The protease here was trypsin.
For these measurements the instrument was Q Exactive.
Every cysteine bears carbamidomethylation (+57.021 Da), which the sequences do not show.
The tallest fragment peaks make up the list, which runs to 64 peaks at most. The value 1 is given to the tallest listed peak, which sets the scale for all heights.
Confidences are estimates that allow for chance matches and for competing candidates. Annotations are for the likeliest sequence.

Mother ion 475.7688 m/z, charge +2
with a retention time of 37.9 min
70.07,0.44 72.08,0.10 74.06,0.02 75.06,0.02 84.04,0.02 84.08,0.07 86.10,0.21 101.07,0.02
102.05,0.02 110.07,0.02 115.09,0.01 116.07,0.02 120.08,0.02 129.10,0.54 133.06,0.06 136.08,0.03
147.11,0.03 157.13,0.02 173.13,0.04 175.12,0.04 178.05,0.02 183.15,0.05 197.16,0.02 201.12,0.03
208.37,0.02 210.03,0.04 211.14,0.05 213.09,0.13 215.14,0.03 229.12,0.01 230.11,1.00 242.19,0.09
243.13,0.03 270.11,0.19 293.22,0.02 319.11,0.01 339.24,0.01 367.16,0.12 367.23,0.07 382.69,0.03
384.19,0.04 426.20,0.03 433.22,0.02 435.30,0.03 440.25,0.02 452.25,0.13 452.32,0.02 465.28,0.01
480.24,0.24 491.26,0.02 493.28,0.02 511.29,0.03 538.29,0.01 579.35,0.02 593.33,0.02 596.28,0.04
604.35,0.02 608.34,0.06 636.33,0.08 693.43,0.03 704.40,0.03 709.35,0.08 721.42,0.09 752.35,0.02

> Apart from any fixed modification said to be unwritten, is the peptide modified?
No, none.

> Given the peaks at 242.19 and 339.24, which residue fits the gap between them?
The match is proline (P): gap 97.05, residue mass 97.05.

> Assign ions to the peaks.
{"70.07": "imm. P", "84.08": "imm. K-17", "86.10": "imm. L/I", "133.06": "y1", "183.15": "int(PI-28)", "211.14": "int(PI)", "213.09": "y2-17", "230.11": "y2", "242.19": "b2", "270.11": "int(PGD)", "339.24": "b3", "367.16": "int(PGDP)", "440.25": "y4", "480.24": "int(PGDPI)", "493.28": "b5-18", "511.29": "b5", "608.34": "b6", "693.43": "a7", "704.40": "b7-17", "709.35": "y7", "721.42": "b7"}

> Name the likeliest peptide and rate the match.
1. LKPGDPIPN	firm, 99%

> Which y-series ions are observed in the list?
y1, y2, y4 and y7.

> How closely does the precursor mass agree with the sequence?
Expected m/z 475.7689; deviation -0.2 ppm.

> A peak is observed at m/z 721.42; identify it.
The m/z 721.42 peak is b7, meaning the first 7 residues (LKPGDPI), charge 1+.

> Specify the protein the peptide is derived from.
Integral membrane protein (RAM_11140, A0A9R0NU83), residues 207 to 215.